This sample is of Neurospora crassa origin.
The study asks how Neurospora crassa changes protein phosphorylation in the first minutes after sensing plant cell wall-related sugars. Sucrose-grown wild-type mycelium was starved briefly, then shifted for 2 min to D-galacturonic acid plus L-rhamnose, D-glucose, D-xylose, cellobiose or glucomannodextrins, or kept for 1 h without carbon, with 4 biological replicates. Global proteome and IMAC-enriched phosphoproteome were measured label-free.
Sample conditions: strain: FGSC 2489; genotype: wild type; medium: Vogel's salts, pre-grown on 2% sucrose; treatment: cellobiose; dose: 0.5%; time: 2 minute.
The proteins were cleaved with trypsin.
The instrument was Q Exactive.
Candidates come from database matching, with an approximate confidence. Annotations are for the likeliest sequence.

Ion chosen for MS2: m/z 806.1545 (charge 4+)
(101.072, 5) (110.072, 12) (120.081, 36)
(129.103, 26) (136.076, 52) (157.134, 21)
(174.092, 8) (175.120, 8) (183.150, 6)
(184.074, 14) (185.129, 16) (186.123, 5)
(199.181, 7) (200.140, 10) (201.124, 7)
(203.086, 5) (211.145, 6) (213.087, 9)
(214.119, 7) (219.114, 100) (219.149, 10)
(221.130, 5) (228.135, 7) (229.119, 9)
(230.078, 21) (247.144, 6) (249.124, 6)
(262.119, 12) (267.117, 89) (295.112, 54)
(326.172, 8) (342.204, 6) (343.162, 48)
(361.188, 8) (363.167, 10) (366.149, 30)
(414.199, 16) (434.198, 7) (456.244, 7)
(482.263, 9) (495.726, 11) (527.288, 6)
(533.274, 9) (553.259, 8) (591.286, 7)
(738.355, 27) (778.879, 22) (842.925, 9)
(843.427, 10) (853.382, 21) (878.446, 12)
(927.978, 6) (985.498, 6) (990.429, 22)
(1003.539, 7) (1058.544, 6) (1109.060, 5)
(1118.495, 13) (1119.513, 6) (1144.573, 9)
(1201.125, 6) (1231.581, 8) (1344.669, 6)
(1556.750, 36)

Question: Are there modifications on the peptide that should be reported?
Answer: No, none to report.

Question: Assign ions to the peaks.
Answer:
- y1 +R, 175.120
- y5, 591.286
- y6 +F, 738.355
- y7 +D, 853.382
- y8(2+) +H, 495.726
- y9 +Q, 1118.495
- y10 +L, 1231.581
- y11 +I, 1344.669
- y13 +PD, 1556.750
- y13(2+), 778.879
- y14(2+) +K, 842.925
- y15(2+) +A, 878.446
- y16(2+) +V, 927.978
- y18(2+) +FN, 1058.544
- y19(2+) +T, 1109.060
- y20(2+) +A, 1144.573
- y21(2+) +L, 1201.125
- b2 +YM, 295.112
- b3 +A, 366.149
- a2, 267.117
- internal AL-28, 157.134
- internal AL, 185.129
- internal NV-28, 186.123
- internal AK, 200.140
- internal DL-28, 201.124
- internal MA, 203.086
- internal PD, 213.087
- internal NV, 214.119
- internal TF-28, 221.130
- internal LN, 228.135
- internal DL, 229.119
- internal ND, 230.078
- internal TF, 249.124
- internal FN, 262.119
- internal PDI, 326.172
- internal DLL, 342.204
- internal LND, 343.162
- internal FNV, 361.188
- internal TFN, 363.167
- internal ALND, 414.199
- internal LNDL, 456.244
- imm Q, 101.072
- imm H, 110.072
- imm F, 120.081
- imm Y, 136.076
- y14(2+) 13C, 843.427

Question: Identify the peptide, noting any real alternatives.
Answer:
1. YMALNDLLATFNVAKPDILQHDFNTSNR (very strong)